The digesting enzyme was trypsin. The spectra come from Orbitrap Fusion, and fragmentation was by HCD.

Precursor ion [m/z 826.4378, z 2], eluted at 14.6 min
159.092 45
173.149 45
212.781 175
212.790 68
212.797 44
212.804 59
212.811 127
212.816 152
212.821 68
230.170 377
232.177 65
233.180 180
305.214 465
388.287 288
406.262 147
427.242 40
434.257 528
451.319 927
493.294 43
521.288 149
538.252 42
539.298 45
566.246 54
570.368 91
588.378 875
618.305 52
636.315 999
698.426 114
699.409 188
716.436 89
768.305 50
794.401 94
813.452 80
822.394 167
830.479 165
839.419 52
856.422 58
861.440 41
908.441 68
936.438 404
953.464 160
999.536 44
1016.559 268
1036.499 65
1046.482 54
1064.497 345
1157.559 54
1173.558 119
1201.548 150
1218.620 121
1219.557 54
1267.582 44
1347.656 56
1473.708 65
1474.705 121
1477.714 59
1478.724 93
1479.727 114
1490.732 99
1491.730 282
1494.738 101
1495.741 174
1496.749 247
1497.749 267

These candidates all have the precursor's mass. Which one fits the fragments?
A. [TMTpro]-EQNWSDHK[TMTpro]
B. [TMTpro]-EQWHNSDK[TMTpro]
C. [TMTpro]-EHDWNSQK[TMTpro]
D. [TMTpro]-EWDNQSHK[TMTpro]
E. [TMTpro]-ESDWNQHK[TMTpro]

Pick E, [TMTpro]-ESDWNQHK[TMTpro]. b and y ions matched: 6 for A, 4 for B, 4 for C, 6 for D and 13 for E.

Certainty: 99%
Annotation:
451.319: y1
588.378: y2
716.436: y3
830.479: y4
1016.559: y5
1218.620: y7
434.257: b1
521.288: b2
636.315: b3
822.394: b4
936.438: b5
1064.497: b6
1201.548: b7
570.368: y2-H2O
698.426: y3-H2O
699.409: y3-NH3
813.452: y4-NH3
999.536: y5-NH3
618.305: b3-H2O
1046.482: b6-H2O
406.262: a1
493.294: a2
794.401: a4
908.441: a5
1036.499: a6
1173.558: a7
566.246: int. WNQH
159.092: imm(W)
305.214: whole tag